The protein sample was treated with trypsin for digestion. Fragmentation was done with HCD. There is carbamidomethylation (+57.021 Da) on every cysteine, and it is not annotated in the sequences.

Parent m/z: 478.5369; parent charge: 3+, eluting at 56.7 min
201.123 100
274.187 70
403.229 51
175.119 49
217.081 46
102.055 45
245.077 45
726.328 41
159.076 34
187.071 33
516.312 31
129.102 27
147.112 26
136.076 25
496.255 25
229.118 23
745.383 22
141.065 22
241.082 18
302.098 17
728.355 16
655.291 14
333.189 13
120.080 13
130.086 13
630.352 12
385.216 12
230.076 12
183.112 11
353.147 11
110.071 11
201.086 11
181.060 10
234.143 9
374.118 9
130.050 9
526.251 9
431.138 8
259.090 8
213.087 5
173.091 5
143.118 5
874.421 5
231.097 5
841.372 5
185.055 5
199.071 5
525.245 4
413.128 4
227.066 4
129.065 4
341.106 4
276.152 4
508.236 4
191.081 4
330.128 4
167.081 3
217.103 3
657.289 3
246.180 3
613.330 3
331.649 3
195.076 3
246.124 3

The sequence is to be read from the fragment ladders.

Given a precursor m/z of 478.5369 and a charge of 3+, the neutral mass equals 1432.589 Da.

y ions in order from the C-terminus, measured from water plus a proton (19.018):
y1 175.119: +156.101 = R
y2 274.187: +99.068 = V
y3 403.229: +129.042 = E
y4 516.312: +113.083 = L/I
y5 630.352: +114.040 = N
y6 745.383: +115.031 = tentatively D
y7 874.421: +129.038 = E
From the last y ion to the whole peptide (MH+): 559.18 = a gap of unknown composition

For the b series, read from the N-terminus and start from a proton (1.007):
b? 187.071: +186.064 = a gap that may be W, or A + D, or E + G (this step gives no order)
b? 302.098: +115.027 = D
b? 431.138: +129.040 = E

Between the cleavages of b 431.138 and y 874.421, by the precursor mass: 129.04 = E

Result: [186.064 Da]DEEE[115.031 Da]NLEVR, incomplete where a mass is shown. L stands for leucine or isoleucine, which have the same mass.

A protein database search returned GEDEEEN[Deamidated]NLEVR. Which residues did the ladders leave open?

- GE: calculated 186.064, observed 186.064
- N[Deamidated]: calculated 115.027, observed 115.031
Its calculated mass is 1432.595 Da, and the precursor gives 1432.589.

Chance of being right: 0.98
Interpreted peaks: 102.055 -> imm. E; 159.076 -> a2; 175.119 -> y1; 187.071 -> b2; 274.187 -> y2; 302.098 -> b3; 374.118 -> internal-EDE; 385.216 -> y3-H2O; 403.229 -> y3; 413.128 -> b4-H2O; 431.138 -> b4; 516.312 -> y4; 613.330 -> y5-NH3; 630.352 -> y5; 728.355 -> y6-NH3; 745.383 -> y6; 874.421 -> y7